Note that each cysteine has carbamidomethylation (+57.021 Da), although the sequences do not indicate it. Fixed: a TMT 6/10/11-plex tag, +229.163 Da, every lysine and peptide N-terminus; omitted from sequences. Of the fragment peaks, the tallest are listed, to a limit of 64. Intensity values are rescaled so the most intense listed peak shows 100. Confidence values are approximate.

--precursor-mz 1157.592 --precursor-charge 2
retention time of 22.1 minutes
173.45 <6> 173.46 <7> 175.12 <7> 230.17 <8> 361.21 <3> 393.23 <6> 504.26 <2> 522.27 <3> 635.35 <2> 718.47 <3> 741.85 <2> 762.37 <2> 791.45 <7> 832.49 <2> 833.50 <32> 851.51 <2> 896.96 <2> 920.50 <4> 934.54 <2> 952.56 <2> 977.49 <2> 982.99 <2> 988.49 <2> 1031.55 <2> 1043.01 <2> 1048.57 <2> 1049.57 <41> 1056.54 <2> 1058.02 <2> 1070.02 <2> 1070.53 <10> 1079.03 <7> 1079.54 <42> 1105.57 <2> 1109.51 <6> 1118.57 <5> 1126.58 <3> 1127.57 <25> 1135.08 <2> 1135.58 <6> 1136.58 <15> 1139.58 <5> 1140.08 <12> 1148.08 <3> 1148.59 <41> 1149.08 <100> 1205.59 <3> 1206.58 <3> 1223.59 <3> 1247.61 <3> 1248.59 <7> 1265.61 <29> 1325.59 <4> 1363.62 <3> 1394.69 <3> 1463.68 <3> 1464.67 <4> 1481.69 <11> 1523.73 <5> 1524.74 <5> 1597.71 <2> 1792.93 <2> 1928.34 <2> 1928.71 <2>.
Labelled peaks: 175.12: y1 | 393.23: y3 | 522.27: y4 | 791.45: y6 | 920.50: y7 | 1265.61: y10 | 1481.69: y12 | 977.49: y14^2 | 361.21: b1 | 718.47: b2 | 833.50: b3 | 934.54: b4 | 1049.57: b5 | 1394.69: b8 | 1523.73: b9 | 762.37: b9^2 | 1792.93: b11 | 896.96: b11^2 | 1070.53: b14^2 | 504.26: y4-H2O | 1247.61: y10-H2O | 1248.59: y10-NH3 | 1363.62: y11-NH3 | 1463.68: y12-H2O | 988.49: b13-NH3^2 | 1148.59: precursor-H2O^2 | 1149.08: precursor-NH3^2 | 230.17: intact tag | 1464.67: y12-H2O M+1 | 1524.74: b9 M+1
Candidate: MKDTDSEEEIREAFR 0.99
Modifications: only the fixed ones | Calculated mass: 2313.1677 Da | Backbone bonds with an ion: 10 of 14 | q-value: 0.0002 | Protein: Calmodulin-1 (CALM1, P0DP23) | Order not fixed by the main ion series: S6-E8, I10-R11, A13-F14

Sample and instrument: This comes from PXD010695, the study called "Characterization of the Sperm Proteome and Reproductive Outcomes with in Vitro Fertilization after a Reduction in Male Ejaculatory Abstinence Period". Source organism: Homo sapiens. The sample: material: sperm from semen; clinical group: normal. Protein digestion was performed with trypsin. Fragmentation was carried out by HCD, with Orbitrap Fusion as the instrument.